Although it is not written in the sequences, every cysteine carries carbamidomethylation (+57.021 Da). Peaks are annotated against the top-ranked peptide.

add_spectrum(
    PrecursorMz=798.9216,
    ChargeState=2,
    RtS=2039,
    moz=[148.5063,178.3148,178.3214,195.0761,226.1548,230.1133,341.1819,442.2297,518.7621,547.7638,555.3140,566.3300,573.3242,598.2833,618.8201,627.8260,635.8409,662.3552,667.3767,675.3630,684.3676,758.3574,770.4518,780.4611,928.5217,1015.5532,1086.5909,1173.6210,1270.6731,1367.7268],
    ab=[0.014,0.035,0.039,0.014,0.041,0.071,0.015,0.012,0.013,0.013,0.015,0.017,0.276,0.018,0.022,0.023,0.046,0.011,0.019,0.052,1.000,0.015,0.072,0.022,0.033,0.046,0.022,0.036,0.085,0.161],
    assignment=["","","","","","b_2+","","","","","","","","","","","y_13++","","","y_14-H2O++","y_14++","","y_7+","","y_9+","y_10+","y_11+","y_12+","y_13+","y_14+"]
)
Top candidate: TQPPSASGTPGQRVTI (high)
Precursor error: +1.2 ppm
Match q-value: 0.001
Measured neutral mass: 1595.829 Da
Peptide ends: one end was not made by the enzyme

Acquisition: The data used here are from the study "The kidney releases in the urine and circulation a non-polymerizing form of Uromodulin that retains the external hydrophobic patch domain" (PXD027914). Species sampled: Homo sapiens. Recorded for this sample: method: Orbitrap Fusion Lumos, chymotrypsin digest, EThcD. Enzyme: chymotrypsin. Fragmentation technique: HCD.